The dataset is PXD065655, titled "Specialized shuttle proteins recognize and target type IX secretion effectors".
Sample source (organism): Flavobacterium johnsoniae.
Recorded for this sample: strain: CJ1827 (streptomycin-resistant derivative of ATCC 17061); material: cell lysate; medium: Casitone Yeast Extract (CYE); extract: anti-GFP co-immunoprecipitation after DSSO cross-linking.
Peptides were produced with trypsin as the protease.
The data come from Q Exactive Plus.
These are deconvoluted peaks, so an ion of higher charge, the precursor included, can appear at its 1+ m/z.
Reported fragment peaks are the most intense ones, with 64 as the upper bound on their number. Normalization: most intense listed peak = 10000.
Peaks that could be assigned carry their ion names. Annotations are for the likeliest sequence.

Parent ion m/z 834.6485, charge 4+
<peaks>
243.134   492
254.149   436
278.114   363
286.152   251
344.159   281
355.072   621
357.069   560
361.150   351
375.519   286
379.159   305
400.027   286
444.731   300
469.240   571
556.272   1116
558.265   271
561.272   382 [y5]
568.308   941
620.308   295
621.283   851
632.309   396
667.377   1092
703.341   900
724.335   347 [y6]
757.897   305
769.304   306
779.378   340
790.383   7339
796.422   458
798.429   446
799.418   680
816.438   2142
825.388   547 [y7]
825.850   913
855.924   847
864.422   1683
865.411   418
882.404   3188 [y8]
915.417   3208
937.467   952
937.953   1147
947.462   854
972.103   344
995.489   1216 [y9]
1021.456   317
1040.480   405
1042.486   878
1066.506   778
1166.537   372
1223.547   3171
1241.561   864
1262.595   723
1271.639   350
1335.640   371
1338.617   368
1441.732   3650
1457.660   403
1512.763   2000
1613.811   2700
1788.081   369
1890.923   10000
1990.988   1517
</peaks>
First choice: IYIAESRTNIFADDN(+0.98)VSSSNAALGTYASNNR - 25%; else IYIAESRTN(+0.98)IFADDNVSSSNAALGTYASNNR - 20%; else IYIAESRTNIFADDNVSSSN(+0.98)AALGTYASNNR - 15%
Measured neutral mass: 3334.565 Da